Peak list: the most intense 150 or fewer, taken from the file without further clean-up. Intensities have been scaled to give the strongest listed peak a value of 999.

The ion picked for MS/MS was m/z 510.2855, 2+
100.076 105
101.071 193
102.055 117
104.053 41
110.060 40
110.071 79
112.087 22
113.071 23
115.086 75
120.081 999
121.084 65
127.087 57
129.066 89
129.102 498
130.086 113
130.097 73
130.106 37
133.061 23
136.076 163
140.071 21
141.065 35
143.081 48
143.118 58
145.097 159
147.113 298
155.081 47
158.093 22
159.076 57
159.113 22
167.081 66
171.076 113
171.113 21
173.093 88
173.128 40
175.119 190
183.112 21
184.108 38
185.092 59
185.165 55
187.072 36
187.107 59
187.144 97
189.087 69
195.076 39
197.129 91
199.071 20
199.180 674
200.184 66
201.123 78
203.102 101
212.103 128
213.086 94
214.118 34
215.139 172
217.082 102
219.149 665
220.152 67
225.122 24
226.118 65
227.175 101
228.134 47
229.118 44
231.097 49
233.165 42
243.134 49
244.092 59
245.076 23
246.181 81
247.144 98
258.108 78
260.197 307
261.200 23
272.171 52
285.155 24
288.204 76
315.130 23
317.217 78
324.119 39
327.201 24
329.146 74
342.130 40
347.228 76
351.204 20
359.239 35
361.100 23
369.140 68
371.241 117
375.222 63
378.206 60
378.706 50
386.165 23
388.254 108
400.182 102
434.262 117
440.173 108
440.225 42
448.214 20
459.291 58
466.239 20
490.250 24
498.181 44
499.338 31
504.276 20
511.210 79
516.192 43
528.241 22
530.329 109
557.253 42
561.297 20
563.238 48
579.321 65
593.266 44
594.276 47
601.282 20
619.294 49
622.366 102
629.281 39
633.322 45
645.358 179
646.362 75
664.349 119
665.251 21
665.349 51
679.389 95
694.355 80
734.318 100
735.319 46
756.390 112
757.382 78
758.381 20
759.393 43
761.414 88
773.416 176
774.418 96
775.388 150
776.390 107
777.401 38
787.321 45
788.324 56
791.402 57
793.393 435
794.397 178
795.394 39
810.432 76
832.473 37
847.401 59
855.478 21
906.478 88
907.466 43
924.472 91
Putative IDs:
1) LIETESSLK (confidence 0.99)
PTMs: none
Chemical formula: C44H78N10O17
Theoretical neutral mass: 1018.5546 Da
Backbone bonds with an ion: 7 of 8
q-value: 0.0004
Protein: Protein claret segregational (ncd, P20480)
Residues: 237-245
Protein's organism: Drosophila melanogaster
Observed mass: 1018.556 Da
Residues the ladder does not order: T4-E5
Assignments:
* 147.113 = y(1)
* 260.197 = y(2)
* 347.228 = y(3)
* 434.262 = y(4)
* 664.349 = y(6)
* 793.393 = y(7)
* 906.478 = y(8)
* 227.175 = b(2)
* 129.102 = y(1)-H2O
* 130.086 = y(1)-NH3
* 775.388 = y(7)-H2O
* 199.180 = a(2)
* 102.055 = imm(E)
* 130.106 = y(1)-H2O isotope
* 200.184 = a(2) isotope
* 261.200 = y(2) isotope
* 665.349 = y(6) isotope
* 776.390 = y(7)-H2O isotope
* 794.397 = y(7) isotope
* 795.394 = y(7) 2nd isotope

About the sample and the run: The biological source of the sample is Drosophila melanogaster. Peptides were generated by digestion with trypsin. Acquired on Q Exactive with HCD.